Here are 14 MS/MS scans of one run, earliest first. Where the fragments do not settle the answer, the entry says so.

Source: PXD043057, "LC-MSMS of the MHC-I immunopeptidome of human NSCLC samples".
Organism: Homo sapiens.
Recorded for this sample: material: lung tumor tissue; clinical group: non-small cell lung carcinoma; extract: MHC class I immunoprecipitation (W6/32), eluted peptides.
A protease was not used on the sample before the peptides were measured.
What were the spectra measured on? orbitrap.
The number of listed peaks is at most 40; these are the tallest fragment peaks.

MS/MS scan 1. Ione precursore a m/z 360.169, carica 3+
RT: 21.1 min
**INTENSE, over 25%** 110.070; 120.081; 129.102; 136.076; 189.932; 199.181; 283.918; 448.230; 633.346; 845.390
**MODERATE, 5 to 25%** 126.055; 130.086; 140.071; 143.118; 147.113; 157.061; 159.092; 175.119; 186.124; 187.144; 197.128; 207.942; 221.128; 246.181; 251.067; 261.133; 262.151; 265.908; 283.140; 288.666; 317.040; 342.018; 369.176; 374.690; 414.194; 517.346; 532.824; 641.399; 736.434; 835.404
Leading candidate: NESDGKSRW, probability 99%
Modifications: none; Calculated monoisotopic mass: 1077.4839 Da; Share of listed intensity explained: 22%; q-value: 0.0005
Peak labels: Imm-W at 159.092; y4++ at 288.666; y6++ at 374.690; y3 at 448.230; y5 at 633.346; y7 at 835.404

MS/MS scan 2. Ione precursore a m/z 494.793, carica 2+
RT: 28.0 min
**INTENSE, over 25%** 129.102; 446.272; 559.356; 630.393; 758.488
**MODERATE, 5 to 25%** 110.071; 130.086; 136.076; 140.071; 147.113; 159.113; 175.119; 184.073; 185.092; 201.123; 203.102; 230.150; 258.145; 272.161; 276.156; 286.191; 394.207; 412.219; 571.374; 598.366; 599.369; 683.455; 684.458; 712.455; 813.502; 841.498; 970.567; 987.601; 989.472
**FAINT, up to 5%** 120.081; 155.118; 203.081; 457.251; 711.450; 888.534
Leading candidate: ETKALSLAR, probability 99%
Modifications: none; Calculated monoisotopic mass: 987.5713 Da; Share of listed intensity explained: 37%; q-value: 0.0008
Peak labels: y1 at 175.119; a2 at 203.102; b5++ at 272.161; b4-H2O at 412.219; y4 at 446.272; y5 at 559.356; y6 at 630.393; y7 at 758.488

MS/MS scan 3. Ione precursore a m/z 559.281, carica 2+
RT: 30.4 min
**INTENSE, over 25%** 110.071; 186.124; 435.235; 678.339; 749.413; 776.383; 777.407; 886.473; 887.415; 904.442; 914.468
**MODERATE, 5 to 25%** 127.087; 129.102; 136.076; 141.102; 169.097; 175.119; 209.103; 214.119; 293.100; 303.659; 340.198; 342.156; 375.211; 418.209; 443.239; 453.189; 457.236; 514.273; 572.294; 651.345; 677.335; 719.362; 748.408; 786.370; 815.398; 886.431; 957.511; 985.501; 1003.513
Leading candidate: NVQGFHPYR, probability 99%
Modifications: none; Calculated monoisotopic mass: 1116.5465 Da; Share of listed intensity explained: 50%; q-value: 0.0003
Peak labels: Imm-H at 110.071; Imm-Y at 136.076; y1 at 175.119; a2 at 186.124; b2 at 214.119; internal-GFH at 342.156; y3-NH3 at 418.209; y3 at 435.235; y4 at 572.294; y5 at 719.362; y6 at 776.383; y7-NH3 at 887.415; y7 at 904.442; y8 at 1003.513

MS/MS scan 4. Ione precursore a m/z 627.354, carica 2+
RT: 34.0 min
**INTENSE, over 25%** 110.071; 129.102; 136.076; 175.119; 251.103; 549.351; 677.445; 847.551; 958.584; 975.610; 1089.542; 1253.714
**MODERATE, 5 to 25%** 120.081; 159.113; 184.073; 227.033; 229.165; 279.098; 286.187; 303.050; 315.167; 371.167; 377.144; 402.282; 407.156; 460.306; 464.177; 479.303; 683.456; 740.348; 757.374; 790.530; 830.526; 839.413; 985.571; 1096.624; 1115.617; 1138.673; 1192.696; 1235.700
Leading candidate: DYQGIKFVKR, probability 99%
Modifications: none; Calculated monoisotopic mass: 1252.6928 Da; Share of listed intensity explained: 62%; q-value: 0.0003
Peak labels: Imm-F at 120.081; Imm-Y at 136.076; y1 at 175.119; a2 at 251.103; b2 at 279.098; y2-NH3 at 286.187; y3 at 402.282; b3 at 407.156; b4 at 464.177; y4 at 549.351; y5 at 677.445; y6 at 790.530; y7-NH3 at 830.526; y7 at 847.551; y8-NH3 at 958.584; y8 at 975.610; y9 at 1138.673

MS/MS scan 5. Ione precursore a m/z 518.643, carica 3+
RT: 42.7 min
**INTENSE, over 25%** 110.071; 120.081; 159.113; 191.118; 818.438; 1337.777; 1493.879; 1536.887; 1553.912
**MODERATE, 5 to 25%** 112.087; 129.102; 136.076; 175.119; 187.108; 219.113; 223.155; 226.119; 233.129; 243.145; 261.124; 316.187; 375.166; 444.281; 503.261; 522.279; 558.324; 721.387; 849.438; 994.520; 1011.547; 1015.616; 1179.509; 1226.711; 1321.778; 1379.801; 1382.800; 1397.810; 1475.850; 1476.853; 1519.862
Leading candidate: HIRDFVSRIVRR, probability 90%
Modifications: none; Calculated monoisotopic mass: 1552.9063 Da; Share of listed intensity explained: 26%; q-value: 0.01
Peak labels: Imm-H at 110.071; Imm-R-NH3 at 112.087; Imm-F at 120.081; y1 at 175.119; a2 at 223.155; b4 at 522.279; b8-NH3 at 994.520; b8 at 1011.547; y8-NH3 at 1015.616; b11 at 1379.801; p at 1553.912

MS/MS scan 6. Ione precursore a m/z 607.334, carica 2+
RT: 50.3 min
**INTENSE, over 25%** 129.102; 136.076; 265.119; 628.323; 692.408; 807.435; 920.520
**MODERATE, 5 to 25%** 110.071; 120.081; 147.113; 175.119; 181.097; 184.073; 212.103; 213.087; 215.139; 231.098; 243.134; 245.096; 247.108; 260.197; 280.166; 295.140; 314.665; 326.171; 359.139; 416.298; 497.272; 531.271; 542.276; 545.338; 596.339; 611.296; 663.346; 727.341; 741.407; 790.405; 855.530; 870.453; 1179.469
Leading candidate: M(ox)PNPSLAQVKI, probability 90%
Modifications: oxidation on M1; Calculated monoisotopic mass: 1212.6536 Da; Share of listed intensity explained: 13%; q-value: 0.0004
Peak labels: b2-CH4SO at 181.097; b2 at 245.096; y2 at 260.197; b3-CH4SO at 295.140; b3 at 359.139; b7-CH4SO at 663.346; b7 at 727.341; y8 at 855.530

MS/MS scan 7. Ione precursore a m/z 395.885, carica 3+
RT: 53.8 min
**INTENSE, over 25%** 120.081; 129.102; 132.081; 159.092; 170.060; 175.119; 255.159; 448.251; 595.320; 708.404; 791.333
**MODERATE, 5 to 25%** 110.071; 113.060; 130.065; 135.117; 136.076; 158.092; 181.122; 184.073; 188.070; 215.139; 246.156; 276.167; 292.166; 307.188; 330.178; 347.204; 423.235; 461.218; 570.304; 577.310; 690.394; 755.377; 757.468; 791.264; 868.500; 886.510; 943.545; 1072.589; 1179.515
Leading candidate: WYKIFTTAR, probability 99%
Modifications: none; Calculated monoisotopic mass: 1184.6342 Da; Share of listed intensity explained: 48%; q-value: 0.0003
Peak labels: Imm-F at 120.081; Imm-Y at 136.076; y1-NH3 at 158.092; Imm-W at 159.092; y1 at 175.119; y2 at 246.156; internal-YK at 292.166; y3-NH3 at 330.178; y3 at 347.204; y4 at 448.251; b3-NH3 at 461.218; y5-H2O at 577.310; y5 at 595.320; y6-H2O at 690.394; y6 at 708.404

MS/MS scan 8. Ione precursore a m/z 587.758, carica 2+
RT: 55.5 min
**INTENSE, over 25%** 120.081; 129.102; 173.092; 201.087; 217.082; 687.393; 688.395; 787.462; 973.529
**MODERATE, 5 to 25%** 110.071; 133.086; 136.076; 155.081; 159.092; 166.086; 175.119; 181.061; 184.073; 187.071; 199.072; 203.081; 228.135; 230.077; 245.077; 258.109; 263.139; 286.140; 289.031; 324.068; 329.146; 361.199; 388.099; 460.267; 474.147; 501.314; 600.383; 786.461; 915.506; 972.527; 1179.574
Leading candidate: KEDDMFKDF, probability 60%
Peak labels: Imm-F at 120.081; y1 at 166.086
Likely co-fragmented peptide: AEGEVVQVRW, 2+, precursor 586.81. Ions: b2 at 201.087; b3 at 258.109; y2 at 361.199; y3 at 460.267; y5 at 687.393; y6 at 786.461; y7 at 915.506; y8 at 972.527

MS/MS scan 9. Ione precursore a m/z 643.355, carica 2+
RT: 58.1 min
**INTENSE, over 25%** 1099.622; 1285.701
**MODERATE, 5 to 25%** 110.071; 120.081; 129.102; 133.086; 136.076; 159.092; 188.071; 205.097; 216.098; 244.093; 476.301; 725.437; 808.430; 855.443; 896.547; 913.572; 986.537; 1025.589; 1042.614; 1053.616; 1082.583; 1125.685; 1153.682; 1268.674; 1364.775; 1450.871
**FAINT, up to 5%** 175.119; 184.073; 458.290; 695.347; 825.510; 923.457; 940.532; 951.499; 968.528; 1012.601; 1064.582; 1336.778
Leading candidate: NEEAVRRLIW, probability 99%
Modifications: none; Calculated monoisotopic mass: 1284.6939 Da; Share of listed intensity explained: 42%; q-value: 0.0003
Peak labels: Imm-W at 159.092; y1 at 205.097; a2 at 216.098; b2 at 244.093; y6-NH3 at 825.510; b7 at 855.443; y7-NH3 at 896.547; y7 at 913.572; a8 at 940.532; b8-NH3 at 951.499; b8 at 968.528; y8-NH3 at 1025.589; y8 at 1042.614; b9-NH3 at 1064.582; p at 1285.701

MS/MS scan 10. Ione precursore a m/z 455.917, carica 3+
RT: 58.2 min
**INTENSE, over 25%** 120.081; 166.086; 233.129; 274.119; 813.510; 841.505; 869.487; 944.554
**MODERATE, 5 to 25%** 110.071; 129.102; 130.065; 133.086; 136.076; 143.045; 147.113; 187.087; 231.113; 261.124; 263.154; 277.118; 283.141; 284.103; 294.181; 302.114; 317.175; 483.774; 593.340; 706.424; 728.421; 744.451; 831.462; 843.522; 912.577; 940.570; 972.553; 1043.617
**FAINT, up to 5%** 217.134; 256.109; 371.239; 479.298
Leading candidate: MPFKRQALVEF, probability 60%
Peak labels: Imm-F at 120.081; y1 at 166.086; y2-H2O at 277.118; internal-PFKRQA at 728.421; a8 at 944.554; b8 at 972.553

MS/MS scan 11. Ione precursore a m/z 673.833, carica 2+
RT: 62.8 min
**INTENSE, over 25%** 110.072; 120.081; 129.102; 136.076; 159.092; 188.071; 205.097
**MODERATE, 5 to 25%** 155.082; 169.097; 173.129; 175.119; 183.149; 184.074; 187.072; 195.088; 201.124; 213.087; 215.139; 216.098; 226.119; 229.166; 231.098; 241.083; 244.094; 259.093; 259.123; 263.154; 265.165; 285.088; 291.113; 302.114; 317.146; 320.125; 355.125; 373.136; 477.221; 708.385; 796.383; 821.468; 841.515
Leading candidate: EENLKAELTNW, probability 90%
Modifications: none; Calculated monoisotopic mass: 1345.6514 Da; Share of listed intensity explained: 26%; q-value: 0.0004
Peak labels: Imm-W at 159.092; y1 at 205.097; a2 at 231.098; b2-H2O at 241.083; b2 at 259.093; y2-NH3 at 302.114; b3-H2O at 355.125; b3 at 373.136; b7-H2O at 796.383

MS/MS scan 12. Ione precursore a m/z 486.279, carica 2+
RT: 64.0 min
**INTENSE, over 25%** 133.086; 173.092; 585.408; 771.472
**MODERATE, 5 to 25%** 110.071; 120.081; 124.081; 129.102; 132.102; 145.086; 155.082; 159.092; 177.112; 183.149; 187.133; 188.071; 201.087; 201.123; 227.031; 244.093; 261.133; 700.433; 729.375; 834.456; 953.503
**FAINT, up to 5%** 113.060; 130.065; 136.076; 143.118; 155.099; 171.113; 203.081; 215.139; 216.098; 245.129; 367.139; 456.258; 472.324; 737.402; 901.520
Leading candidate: AEADLRALL, probability 99%
Modifications: none; Calculated monoisotopic mass: 970.5447 Da; Share of listed intensity explained: 35%; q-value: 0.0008
Peak labels: y1 at 132.102; a2 at 173.092; b2 at 201.087; internal-ADLR at 456.258; y4 at 472.324; y5 at 585.408; y6 at 700.433; y7 at 771.472

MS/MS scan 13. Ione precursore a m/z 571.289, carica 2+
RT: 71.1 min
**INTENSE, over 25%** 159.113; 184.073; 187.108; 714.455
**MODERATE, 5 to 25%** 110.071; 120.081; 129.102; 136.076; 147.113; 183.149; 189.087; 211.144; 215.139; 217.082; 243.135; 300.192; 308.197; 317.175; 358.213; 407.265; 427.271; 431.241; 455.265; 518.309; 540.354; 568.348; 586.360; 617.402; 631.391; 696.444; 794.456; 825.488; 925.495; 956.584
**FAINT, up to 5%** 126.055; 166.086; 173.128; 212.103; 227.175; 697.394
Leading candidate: SEMYLPVRF, probability 99%
Modifications: none; Calculated monoisotopic mass: 1140.5638 Da; Share of listed intensity explained: 16%; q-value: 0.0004
Peak labels: Imm-F at 120.081; Imm-Y at 136.076; y1 at 166.086; a2 at 189.087; b2 at 217.082; y4 at 518.309; y5 at 631.391; y6 at 794.456; y7 at 925.495

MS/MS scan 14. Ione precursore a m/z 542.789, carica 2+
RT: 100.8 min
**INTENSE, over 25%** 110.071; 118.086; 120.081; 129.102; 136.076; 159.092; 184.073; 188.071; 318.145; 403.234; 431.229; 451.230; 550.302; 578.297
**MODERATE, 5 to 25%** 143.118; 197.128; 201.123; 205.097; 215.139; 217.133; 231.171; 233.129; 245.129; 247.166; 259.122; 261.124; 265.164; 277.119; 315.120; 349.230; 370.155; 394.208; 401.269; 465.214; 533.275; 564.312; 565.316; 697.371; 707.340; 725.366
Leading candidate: FPYGLFELV, probability 99%
Modifications: none; Calculated monoisotopic mass: 1083.5641 Da; Share of listed intensity explained: 47%; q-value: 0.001
Peak labels: y1 at 118.086; Imm-F at 120.081; Imm-Y at 136.076; a2 at 217.133; y2 at 231.171; b2 at 245.129; internal-PYG at 318.145; internal-PYGL at 431.229; b4 at 465.214; a5 at 550.302; b5 at 578.297; a6 at 697.371; internal-PYGLFE at 707.340; b6 at 725.366